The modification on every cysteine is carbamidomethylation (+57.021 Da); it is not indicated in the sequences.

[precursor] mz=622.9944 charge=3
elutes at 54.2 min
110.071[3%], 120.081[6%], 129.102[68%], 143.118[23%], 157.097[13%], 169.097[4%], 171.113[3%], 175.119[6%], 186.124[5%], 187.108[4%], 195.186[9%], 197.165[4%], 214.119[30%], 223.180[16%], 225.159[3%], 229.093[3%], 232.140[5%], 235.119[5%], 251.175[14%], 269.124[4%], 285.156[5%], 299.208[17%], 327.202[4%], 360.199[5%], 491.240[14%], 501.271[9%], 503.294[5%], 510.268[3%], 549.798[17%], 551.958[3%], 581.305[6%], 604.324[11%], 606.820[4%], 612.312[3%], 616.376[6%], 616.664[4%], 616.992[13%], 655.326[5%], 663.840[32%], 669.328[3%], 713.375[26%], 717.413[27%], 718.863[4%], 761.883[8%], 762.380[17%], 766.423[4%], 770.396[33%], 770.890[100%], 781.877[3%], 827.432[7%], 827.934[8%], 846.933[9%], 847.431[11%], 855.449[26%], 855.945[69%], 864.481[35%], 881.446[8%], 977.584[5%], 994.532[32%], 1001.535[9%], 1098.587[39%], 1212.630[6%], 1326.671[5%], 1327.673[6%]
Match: GVGLN(+0.98)VNNPHFLIMQGR (0.98)
Chemical formula: C82H131N25O23S | Precursor error: +2.3 ppm | Explained intensity: 76% | Backbone bonds with an ion: 15 of 16 | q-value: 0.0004 | Taxon: Caenorhabditis elegans | Order not fixed by the main ion series: G1-V2
Peak labels: {"110.07": "immonium H", "120.08": "immonium F", "129.10": "a2", "143.12": "internal GL-CO", "157.10": "b2", "171.11": "internal GL", "175.12": "y1", "186.12": "a3", "214.12": "b3", "229.09": "internal NN", "232.14": "y2", "235.12": "internal PH", "299.21": "a4", "327.20": "b4", "360.20": "y3", "491.24": "y4", "501.27": "y8++", "549.80": "y9++", "551.96": "y14+++", "604.32": "y5", "606.82": "y10++", "616.99": "precursor-H2O+++", "655.33": "y11-NH3++", "663.84": "y11++", "713.38": "y12++", "717.41": "y6", "762.38": "y13-NH3++", "770.89": "y13++", "827.43": "y14++", "827.93": "y14++ M+1", "846.93": "b16++", "847.43": "y15-NH3++", "855.95": "y15++", "864.48": "y7", "1001.54": "y8", "1098.59": "y9", "1212.63": "y10", "1326.67": "y11", "1327.67": "y11 M+1"}

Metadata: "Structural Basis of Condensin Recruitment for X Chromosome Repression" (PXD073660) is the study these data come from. Sampled organism(s): Caenorhabditis elegans. Experimental condition: treatment: BS3 cross-linking; dose: 0.5 mM BS3; extract: in-gel trypsin digest of cross-linked bands. enzyme=trypsin. Instrument | Orbitrap Ascend.